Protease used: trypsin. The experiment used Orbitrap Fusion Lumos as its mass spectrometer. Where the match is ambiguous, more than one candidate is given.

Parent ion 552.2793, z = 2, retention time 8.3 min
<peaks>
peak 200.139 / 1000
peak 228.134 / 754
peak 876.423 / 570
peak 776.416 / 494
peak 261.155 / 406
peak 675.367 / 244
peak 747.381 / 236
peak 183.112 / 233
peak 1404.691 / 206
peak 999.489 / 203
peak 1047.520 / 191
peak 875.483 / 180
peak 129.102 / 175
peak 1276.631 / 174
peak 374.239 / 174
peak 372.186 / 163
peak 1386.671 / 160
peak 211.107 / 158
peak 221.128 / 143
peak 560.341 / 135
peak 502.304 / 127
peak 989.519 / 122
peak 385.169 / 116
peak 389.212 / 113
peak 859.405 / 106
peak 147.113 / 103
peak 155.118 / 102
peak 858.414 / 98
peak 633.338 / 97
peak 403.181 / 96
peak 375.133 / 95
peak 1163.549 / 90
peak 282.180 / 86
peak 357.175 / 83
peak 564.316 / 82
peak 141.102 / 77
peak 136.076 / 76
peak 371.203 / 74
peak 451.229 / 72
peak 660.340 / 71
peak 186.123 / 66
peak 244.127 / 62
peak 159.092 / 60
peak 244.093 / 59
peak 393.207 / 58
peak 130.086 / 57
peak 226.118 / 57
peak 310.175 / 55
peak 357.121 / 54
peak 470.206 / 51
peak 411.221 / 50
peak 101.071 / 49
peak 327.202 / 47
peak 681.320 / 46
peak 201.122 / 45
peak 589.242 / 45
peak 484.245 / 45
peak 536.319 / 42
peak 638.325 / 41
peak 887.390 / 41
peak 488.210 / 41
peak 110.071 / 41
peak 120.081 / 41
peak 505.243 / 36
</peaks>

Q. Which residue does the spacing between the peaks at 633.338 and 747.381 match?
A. The gap comes to 114.043. The residue that fits is asparagine (N), residue mass 114.043.

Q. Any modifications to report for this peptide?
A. No.

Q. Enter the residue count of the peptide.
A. 9 residues long.

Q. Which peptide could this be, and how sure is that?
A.
  NIENMLQNK (very high)

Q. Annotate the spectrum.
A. 101.071 imm Q, 129.102 y1-H2O, 130.086 y1-NH3, 147.113 y1, 200.139 a2, 211.107 b2-NH3, 228.134 b2, 244.093 internal-EN, 244.127 y2-NH3, 261.155 y2, 357.121 internal-ENM-H2O, 357.175 b3, 371.203 y3-H2O, 372.186 y3-NH3, 375.133 internal-ENM, 389.212 y3, 633.338 y5, 747.381 y6, 858.414 y7-H2O, 876.423 y7
Likely also present: LNVTDSVINK (2+, m/z 551.81): 327.202 b3, 374.239 y3, 560.341 y5, 675.367 y6, 776.416 y7, 875.483 y8, 989.519 y9